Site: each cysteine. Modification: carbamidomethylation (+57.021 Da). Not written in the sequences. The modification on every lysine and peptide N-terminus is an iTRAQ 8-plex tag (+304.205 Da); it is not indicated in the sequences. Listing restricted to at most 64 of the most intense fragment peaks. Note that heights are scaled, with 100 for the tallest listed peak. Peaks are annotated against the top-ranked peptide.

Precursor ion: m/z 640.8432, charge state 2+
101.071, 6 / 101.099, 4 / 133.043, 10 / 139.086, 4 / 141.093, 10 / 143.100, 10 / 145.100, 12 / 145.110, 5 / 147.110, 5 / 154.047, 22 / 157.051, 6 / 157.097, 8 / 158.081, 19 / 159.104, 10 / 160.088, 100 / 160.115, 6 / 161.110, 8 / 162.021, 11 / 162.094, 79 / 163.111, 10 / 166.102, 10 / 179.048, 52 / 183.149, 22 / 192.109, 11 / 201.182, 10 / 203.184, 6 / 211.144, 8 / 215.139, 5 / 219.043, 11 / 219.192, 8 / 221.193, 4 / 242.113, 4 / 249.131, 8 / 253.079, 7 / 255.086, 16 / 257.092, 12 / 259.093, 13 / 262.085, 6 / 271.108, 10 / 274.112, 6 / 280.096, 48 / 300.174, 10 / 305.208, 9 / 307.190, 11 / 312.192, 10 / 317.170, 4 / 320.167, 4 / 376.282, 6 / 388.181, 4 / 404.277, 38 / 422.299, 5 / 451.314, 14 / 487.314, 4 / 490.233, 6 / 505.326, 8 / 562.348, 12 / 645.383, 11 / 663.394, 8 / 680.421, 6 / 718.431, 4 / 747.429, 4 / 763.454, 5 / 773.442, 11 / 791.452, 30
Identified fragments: [(179.048, "y1 +C"), (280.096, "y2 +T"), (490.233, "y4 +PI"), (404.277, "b1 +V"), (505.326, "b2 +T"), (562.348, "b3 +G"), (663.394, "b4 +T"), (791.452, "b5 +Q"), (262.085, "y2-18"), (487.314, "b2-18"), (645.383, "b4-18"), (773.442, "b5-18"), (376.282, "a1"), (763.454, "a5"), (312.192, "int. PIT"), (388.181, "int. TGTQ"), (101.071, "Imm-Q"), (133.043, "Imm-C(cam)")]
Match: VTGTQPITC, 0.99
Modifications: only the fixed ones; Elemental formula: C47[13C]7H93N14[15N]O18S; Calculated mass: 1279.6749 Da; Share of listed intensity explained: 33%; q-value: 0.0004; Source protein: Myosin light chain kinase, smooth muscle (MYLK, Q15746); Protein positions: 1261-1269; Protein's organism: Homo sapiens; Precursor neutral mass: 1279.672 Da; Cleavage: one end was not made by the enzyme

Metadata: Organism: Homo sapiens. The sample: material: uterosacral ligament connective tissue. The proteins had been digested by trypsin. Tandem mass spectra were obtained on Q Exactive.